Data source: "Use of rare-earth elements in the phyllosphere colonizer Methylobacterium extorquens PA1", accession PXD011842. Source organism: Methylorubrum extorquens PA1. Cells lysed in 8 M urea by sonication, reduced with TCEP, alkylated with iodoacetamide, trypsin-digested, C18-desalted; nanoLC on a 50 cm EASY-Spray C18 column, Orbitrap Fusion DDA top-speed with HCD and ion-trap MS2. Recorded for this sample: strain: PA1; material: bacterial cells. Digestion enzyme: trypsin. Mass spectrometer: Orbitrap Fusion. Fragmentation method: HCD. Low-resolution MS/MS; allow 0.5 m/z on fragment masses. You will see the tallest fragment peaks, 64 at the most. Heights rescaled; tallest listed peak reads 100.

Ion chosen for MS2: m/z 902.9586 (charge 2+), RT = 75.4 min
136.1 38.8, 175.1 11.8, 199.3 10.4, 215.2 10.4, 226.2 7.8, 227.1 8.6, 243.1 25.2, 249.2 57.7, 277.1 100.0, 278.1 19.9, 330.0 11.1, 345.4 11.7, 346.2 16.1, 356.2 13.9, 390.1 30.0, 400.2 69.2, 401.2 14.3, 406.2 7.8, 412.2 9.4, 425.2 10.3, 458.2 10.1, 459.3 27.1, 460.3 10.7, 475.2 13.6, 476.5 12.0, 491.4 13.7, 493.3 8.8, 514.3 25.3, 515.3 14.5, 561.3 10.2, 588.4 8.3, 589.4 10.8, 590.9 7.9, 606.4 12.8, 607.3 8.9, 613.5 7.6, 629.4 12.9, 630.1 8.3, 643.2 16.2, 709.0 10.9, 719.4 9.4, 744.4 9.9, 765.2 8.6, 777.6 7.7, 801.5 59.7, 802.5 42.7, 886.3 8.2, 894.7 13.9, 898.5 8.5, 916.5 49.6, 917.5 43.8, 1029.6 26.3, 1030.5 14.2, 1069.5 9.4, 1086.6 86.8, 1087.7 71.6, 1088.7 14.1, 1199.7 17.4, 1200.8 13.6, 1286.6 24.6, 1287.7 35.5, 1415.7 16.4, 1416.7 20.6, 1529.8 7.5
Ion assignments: {"175.1": "y1 +R", "400.2": "y3 +PQ", "514.3": "y4 +N", "643.2": "y5 +E", "744.4": "y6 +T", "801.5": "y7 +G", "916.5": "y8 +D", "1029.6": "y9 +L", "1086.6": "y10 +G", "1199.7": "y11 +L", "1286.6": "y12 +S", "1415.7": "y13 +E", "765.2": "y14²⁺ +L", "277.1": "b2 +YL", "390.1": "b3 +L", "606.4": "b5 +ES", "719.4": "b6 +L", "898.5": "y8-H2O", "1069.5": "y10-NH3", "588.4": "b5-H2O", "249.2": "a2", "491.4": "a4", "401.2": "y3 13C", "1030.5": "y9 13C", "1087.7": "y10 13C", "1200.8": "y11 13C"}
Sequence: YLLESLGLDGTENPQR (confident)
PTMs: none; Elemental formula: C78H125N21O28; Monoisotopic mass: 1803.9003 Da; Error: +1.3 ppm; Explained intensity: 58%; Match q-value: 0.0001